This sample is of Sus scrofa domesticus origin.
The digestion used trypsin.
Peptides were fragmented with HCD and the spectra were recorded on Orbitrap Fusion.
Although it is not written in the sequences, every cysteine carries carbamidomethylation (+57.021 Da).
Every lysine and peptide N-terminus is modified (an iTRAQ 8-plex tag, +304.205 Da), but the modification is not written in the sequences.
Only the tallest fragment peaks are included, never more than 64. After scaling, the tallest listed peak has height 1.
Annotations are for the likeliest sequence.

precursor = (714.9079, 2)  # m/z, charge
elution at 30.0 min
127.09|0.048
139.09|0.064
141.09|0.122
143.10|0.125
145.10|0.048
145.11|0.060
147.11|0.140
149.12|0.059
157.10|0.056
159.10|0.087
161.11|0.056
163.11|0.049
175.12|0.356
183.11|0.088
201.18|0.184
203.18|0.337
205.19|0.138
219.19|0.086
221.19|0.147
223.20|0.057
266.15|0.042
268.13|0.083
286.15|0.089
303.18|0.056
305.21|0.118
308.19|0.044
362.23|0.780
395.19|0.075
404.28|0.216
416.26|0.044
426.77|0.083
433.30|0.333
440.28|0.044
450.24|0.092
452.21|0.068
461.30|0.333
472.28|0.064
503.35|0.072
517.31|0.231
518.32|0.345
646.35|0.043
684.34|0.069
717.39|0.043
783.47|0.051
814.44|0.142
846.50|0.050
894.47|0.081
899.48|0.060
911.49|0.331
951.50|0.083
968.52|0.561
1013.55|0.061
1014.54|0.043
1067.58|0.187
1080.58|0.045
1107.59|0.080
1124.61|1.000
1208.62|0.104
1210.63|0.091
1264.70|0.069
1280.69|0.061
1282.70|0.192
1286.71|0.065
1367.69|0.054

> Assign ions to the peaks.
175.12 is y1, 303.18 is y2, 416.26 is y3, 517.31 is y4, 646.35 is y5, 717.39 is y6, 814.44 is y7, 911.49 is y8, 968.52 is y9, 1067.58 is y10, 362.23 is b1, 461.30 is b2, 518.32 is b3, 783.47 is b6, 1013.55 is b8, 286.15 is y2-17, 894.47 is y8-17, 951.50 is y9-17, 433.30 is a2, 157.10 is VG internal, 266.15 is PPA internal, 395.19 is PPAE internal

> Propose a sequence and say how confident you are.
- GVGPPAETIQR | 0.99

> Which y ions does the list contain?
y1, y2, y3, y4, y5, y6, y7, y8, y9 and y10.